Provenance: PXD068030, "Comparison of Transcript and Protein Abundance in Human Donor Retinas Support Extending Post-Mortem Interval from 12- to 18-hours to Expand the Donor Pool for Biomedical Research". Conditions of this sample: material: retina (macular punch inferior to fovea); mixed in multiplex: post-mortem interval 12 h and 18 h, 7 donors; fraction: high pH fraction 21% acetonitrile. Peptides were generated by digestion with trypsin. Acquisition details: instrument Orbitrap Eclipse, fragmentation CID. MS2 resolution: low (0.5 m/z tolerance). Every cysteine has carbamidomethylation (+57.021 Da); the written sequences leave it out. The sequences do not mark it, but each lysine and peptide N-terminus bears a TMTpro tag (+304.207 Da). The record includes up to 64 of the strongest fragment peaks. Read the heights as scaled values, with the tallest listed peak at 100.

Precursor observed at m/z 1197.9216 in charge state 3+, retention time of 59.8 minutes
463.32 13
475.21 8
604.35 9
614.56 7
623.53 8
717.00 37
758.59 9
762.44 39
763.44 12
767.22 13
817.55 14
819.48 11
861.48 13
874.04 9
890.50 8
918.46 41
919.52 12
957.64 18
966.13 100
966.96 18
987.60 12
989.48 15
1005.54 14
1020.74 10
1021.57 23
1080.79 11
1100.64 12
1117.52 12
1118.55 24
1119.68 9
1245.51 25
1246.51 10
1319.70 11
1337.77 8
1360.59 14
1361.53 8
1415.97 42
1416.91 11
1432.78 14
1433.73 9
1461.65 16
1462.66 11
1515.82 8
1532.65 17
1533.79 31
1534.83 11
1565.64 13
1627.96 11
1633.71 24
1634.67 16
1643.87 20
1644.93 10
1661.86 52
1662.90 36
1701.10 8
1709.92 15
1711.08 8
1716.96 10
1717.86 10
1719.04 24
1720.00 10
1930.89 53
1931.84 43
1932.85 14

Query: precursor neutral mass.
Mass (neutral) 3590.743 Da, computed as (m/z − 1.00728) × 3.

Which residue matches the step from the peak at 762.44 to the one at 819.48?
Observed 57.04, residue mass 57.02, matched to glycine (G).

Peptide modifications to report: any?
The answer is no.

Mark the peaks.
475.21 -> y(3) +HYR, 604.35 -> y(4) +E, 861.48 -> y(6) +QE, 989.48 -> y(7) +Q, 1117.52 -> y(8) +Q, 1245.51 -> y(9) +Q, 623.53 -> y(9)²⁺, 1360.59 -> y(10) +D, 1461.65 -> y(11) +T, 1532.65 -> y(12) +A, 1633.71 -> y(13) +T, 817.55 -> y(13)²⁺, 874.04 -> y(14)²⁺ +L, 1930.89 -> y(16) +PS, 966.13 -> y(16)²⁺, 1080.79 -> y(18)²⁺ +TQ, 1337.77 -> y(23)²⁺, 1415.97 -> y(25)²⁺ +GV, 1565.64 -> y(28)²⁺ +PSD, 463.32 -> b(2) +GT, 762.44 -> b(5) +PSD, 819.48 -> b(6) +G, 918.46 -> b(7) +V, 1005.54 -> b(8) +S, 1118.55 -> b(9) +L, 1319.70 -> b(11) +SN, 1432.78 -> b(12) +L, 717.00 -> b(12)²⁺, 1533.79 -> b(13) +T, 1661.86 -> b(14) +Q, 1627.96 -> b(28)²⁺, 614.56 -> y(9)-H2O²⁺, 987.60 -> b(8)-H2O, 1100.64 -> b(9)-H2O, 1515.82 -> b(13)-H2O, 1643.87 -> b(14)-H2O, 1701.10 -> b(29)-NH3²⁺, 890.50 -> a(7), 763.44 -> b(5) isotope, 919.52 -> b(7) isotope, 1119.68 -> b(9) isotope, 1246.51 -> y(9) isotope, 1361.53 -> y(10) isotope, 1433.73 -> b(12) isotope, 1462.66 -> y(11) isotope, 1534.83 -> b(13) isotope, 1634.67 -> y(13) isotope, 1644.93 -> b(14)-H2O isotope, 1662.90 -> b(14) isotope, 1931.84 -> y(16) isotope

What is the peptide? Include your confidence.
GTPSDGVSLSNLTQPSLTATDQQQQEEHYR - 0.99

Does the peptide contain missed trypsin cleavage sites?
No site was missed.

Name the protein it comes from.
Regulation of nuclear pre-mRNA domain-containing protein 2 (RPRD2, Q5VT52), residues 1033 to 1062.

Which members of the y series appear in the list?
y3, y4, y6, y7, y8, y9, y10, y11, y12, y13, y14, y16, y18, y23, y25 and y28.